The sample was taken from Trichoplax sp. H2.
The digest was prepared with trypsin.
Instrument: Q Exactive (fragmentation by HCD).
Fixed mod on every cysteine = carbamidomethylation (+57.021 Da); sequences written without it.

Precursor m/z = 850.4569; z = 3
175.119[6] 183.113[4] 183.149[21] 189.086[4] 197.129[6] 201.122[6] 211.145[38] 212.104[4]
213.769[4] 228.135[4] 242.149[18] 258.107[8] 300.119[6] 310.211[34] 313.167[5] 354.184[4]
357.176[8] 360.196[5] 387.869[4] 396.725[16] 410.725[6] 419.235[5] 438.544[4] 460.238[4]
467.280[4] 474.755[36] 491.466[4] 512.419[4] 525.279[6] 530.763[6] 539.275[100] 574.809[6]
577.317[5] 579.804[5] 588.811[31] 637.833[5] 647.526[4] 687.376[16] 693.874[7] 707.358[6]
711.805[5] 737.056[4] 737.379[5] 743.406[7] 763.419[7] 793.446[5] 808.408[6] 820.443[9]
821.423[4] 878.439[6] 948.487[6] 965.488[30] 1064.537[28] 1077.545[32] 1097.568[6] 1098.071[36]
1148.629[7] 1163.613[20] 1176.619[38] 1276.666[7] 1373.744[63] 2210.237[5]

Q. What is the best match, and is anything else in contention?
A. GHRIENIQEVPLVVSDSVESITK, probability 99%

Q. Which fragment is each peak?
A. y5 at 577.317; y7 at 763.419; y8 at 878.439; y9 at 965.488; y10 at 1064.537; y11 at 1163.613; y13 at 1373.744; y13(2+) at 687.376; b6 at 707.358; b6(2+) at 354.184; b7 at 820.443; b7(2+) at 410.725; b8 at 948.487; b8(2+) at 474.755; b9 at 1077.545; b9(2+) at 539.275; b10 at 1176.619; b10(2+) at 588.811; b12(2+) at 693.874; b13(2+) at 743.406; b9-17(2+) at 530.763; b10-18(2+) at 579.804; int. SI-18 at 183.113; int. PL-28 at 183.149; int. VP at 197.129; int. SI at 201.122; int. PL at 211.145; int. NI at 228.135; int. IQ at 242.149; int. QE at 258.107; int. VPL at 310.211; int. IEN at 357.176

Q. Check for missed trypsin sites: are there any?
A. n = 1; after R3.